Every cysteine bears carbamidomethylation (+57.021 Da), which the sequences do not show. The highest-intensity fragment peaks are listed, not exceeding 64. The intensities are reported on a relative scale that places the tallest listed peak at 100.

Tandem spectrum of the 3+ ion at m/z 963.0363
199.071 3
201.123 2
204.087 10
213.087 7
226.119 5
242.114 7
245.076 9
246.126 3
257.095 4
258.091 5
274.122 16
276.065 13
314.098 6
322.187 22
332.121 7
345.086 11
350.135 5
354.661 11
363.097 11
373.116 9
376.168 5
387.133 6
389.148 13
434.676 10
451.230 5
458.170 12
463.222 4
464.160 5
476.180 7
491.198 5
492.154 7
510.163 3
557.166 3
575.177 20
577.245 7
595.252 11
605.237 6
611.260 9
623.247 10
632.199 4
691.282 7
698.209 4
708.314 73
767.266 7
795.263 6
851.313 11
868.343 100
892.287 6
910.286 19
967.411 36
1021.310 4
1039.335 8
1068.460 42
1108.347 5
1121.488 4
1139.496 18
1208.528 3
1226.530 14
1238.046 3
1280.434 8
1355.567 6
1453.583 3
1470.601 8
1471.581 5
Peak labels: 322.187 = y(2) +FR, 451.230 = y(3) +E, 226.119 = y(3)^2, 611.260 = y(4) +C, 708.314 = y(5) +P, 354.661 = y(5)^2, 868.343 = y(6) +C, 434.676 = y(6)^2, 967.411 = y(7) +V, 1068.460 = y(8) +T, 1139.496 = y(9) +A, 1226.530 = y(10) +S, 1355.567 = y(11) +E, 1470.601 = y(12) +D, 274.122 = b(2) +LC, 389.148 = b(3) +D, 476.180 = b(4) +S, 623.247 = b(5) +F, 691.282 = y(5)-17, 851.313 = y(6)-17, 1121.488 = y(9)-18, 1208.528 = y(10)-18, 1453.583 = y(12)-17, 458.170 = b(4)-18, 605.237 = b(5)-18, 246.126 = a(2), 595.252 = a(5), 201.123 = internal TV, 213.087 = internal PD, 245.076 = internal DE, 258.091 = internal CP, 276.065 = internal CD, 332.121 = internal DSF-18, 345.086 = internal CDS-18, 350.135 = internal DSF, 363.097 = internal CDS, 373.116 = internal PDC, 387.133 = internal PCE, 510.163 = internal CDSF, 575.177 = internal PDCSD, 632.199 = internal PDCSDG
Potential peptides:
#1 LCDSFPDCSDGYDESATVCPCEFR [secure]
Calculated monoisotopic mass: 2886.0877 Da
Precursor mass error: -0.2 ppm
Bonds covered: 15 of 23
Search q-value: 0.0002
Order taken from the database: L1-C2, P6-Y12, F23-R24

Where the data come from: Organism: Dreissena polymorpha. Cleaved with trypsin. The mass spectrometer was Q Exactive HF.